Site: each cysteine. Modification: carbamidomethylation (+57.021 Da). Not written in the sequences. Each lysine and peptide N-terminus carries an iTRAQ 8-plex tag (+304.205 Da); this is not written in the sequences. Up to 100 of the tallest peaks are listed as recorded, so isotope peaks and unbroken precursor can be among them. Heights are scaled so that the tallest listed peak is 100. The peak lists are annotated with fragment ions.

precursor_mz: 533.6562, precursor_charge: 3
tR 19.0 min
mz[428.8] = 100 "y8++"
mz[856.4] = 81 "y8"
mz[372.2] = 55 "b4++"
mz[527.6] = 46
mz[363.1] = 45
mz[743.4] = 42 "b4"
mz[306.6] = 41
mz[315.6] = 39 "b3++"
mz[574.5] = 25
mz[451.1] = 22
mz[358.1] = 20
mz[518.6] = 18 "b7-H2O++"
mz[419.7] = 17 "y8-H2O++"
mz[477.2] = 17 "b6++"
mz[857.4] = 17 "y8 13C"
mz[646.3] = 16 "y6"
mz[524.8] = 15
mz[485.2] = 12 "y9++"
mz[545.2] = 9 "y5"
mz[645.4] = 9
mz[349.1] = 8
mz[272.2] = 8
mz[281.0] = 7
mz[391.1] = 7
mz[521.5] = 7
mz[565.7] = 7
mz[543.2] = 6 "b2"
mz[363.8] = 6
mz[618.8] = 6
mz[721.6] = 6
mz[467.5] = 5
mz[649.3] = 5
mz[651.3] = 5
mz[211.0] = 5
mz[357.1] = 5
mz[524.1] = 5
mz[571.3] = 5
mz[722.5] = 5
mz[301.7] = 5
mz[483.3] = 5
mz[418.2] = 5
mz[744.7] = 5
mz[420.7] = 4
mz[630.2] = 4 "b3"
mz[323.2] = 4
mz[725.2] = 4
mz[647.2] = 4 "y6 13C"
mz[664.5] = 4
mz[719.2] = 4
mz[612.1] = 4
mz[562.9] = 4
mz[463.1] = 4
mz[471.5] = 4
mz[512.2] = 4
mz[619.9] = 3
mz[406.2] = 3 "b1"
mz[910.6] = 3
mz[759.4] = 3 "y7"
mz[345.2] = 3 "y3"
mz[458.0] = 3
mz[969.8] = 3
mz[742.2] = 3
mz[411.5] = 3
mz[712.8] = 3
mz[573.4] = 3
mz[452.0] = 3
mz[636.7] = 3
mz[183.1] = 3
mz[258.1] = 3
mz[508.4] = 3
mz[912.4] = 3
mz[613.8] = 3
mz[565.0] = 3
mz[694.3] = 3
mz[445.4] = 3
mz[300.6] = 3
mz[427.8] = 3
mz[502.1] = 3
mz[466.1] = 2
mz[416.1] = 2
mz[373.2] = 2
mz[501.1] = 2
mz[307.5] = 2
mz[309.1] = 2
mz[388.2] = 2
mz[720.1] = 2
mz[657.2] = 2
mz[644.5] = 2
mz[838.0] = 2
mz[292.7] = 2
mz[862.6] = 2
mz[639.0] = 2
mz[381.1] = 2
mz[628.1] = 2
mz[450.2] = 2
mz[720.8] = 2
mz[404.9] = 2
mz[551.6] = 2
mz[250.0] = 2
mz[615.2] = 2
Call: THSLPLTSLVAR, 99%
Modifications: only the fixed ones
Calculated monoisotopic mass: 1597.9458 Da
Explained intensity: 48%
Backbone bonds with an ion: 8 of 11
Protein: Protein ATP12, mitochondrial (ATP12, P22135)
Species: Saccharomyces cerevisiae

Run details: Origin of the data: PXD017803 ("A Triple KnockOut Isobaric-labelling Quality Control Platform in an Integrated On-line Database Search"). The sample was prepared from Saccharomyces cerevisiae. Proteolysis: trypsin. The data were collected using CID fragmentation. Fragments were measured at unit resolution, so match them within 0.5 m/z.